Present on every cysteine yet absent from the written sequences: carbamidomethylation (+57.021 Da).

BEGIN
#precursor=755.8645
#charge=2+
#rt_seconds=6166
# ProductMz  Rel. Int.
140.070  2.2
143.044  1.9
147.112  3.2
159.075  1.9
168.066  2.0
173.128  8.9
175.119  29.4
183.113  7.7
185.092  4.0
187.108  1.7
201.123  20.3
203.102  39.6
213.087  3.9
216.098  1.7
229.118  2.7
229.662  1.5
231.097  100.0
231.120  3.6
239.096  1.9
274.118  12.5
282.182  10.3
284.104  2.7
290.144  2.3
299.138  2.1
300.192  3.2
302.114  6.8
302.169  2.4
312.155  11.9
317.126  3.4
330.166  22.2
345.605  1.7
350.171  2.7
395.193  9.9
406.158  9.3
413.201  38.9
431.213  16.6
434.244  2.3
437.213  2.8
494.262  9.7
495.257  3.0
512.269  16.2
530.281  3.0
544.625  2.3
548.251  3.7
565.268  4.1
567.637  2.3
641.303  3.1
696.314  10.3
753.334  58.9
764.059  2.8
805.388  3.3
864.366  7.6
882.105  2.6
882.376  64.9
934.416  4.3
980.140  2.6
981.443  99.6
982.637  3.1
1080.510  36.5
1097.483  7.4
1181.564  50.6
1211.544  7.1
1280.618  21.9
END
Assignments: y1 +R 175.12 | y2 +D 290.14 | y3 +F 437.21 | y4 +Q 565.27 | y5 +M 696.31 | y6 +G 753.33 | y7 +E 882.38 | y8 +V 981.44 | y9 +V 1080.51 | y10 +T 1181.56 | y11 +V 1280.62 | b2 +TE 231.10 | b3 +V 330.17 | b4 +T 431.21 | b5 +V 530.28 | y4-NH3 548.25 | y7-H2O 864.37 | b2-H2O 213.09 | b3-H2O 312.16 | b4-H2O 413.20 | b5-H2O 512.27 | a2 203.10 | a3 302.17 | int. VT-CO 173.13 | int. VT-H2O 183.11 | int. VT 201.12 | int. EV 229.12 | int. VTV-H2O 282.18 | int. VTV 300.19 | int. GMQ 317.13
Best match: TEVTVVEGMQFDR
Confidence in the match: 0.99
Elemental formula: C64H103N17O23S
Error: +0.7 ppm
Share of listed intensity explained: 85%
Bond coverage: 11 of 12
Protein: Chaperonin GroEL (groEL, Q6MRI1)
Precursor neutral mass: 1509.714 Da

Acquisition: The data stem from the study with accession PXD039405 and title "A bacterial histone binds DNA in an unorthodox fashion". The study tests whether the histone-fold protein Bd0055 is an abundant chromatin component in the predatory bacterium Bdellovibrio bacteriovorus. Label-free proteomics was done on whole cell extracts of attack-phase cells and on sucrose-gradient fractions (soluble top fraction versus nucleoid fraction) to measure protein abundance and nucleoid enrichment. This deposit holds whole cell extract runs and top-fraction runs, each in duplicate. Conditions of this sample: organism: Bdellovibrio bacteriovorus; material: cells; extract: whole cell extract; method: Q Exactive, HCD, 120 min gradient. Digested with trypsin. How were the ions fragmented? By HCD.